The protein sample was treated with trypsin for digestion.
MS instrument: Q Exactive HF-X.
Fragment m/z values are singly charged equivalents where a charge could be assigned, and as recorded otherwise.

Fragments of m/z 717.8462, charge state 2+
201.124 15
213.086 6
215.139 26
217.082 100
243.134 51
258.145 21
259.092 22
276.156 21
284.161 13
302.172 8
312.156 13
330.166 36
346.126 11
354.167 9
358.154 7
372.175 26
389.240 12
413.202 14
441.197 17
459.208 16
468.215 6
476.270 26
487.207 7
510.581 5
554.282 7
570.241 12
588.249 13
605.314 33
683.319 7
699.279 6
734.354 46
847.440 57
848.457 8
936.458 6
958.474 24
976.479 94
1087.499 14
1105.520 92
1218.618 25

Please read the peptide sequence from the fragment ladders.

The neutral mass calculated from the precursor m/z 717.8462 and charge 2+ is 1433.678 Da.

y series read C-terminus first; origin at water plus a proton (19.018):
y2 276.156: +257.138 = a gap consistent with E + K, or R + T
y3 389.240: +113.084 = L/I
y4 476.270: +87.030 = S
y5 605.314: +129.044 = E
y6 734.354: +129.040 = E
y7 847.440: +113.086 = L/I
y8 976.479: +129.039 = E
y9 1105.520: +129.041 = E
y10 1218.618: +113.098 = L/I
MH+ exceeds the last y ion by 216.07, corresponding to a gap consistent with D + T, or E + S

With a proton (1.007) as the starting point, the b ladder from the N-terminus reads:
b2 217.082: +216.075 = a gap consistent with D + T, or E + S
b3 330.166: +113.084 = L/I
b4 459.208: +129.042 = E
b5 588.249: +129.041 = E

From these steps alone: [gap 216.075]LEELEESL[gap 257.138]. I and L are not distinguished.

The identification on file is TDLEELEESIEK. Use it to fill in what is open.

216.075 = TD (calculated 216.075)
257.138 = EK (calculated 257.138)
Calculated mass 1433.677 Da; observed 1433.678 Da.

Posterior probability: 99%
Ions assigned: y2+ (276.156), y3+ (389.240), y4+ (476.270), y5+ (605.314), y6+ (734.354), y7+ (847.440), y8+ (976.479), y9+ (1105.520), y10+ (1218.618), b2+ (217.082), b3+ (330.166), b4+ (459.208), b5+ (588.249), y2-H2O+ (258.145), y8-H2O+ (958.474), y9-H2O+ (1087.499), b3-H2O+ (312.156), b4-H2O+ (441.197), b5-H2O+ (570.241), b6-H2O+ (683.319), a3+ (302.172), int. SI (201.124), int. LE-CO (215.139), int. LE (243.134), int. EE (259.092), int. EES (346.126), int. LEE-H2O (354.167), int. LEE (372.175), int. DLEE (487.207)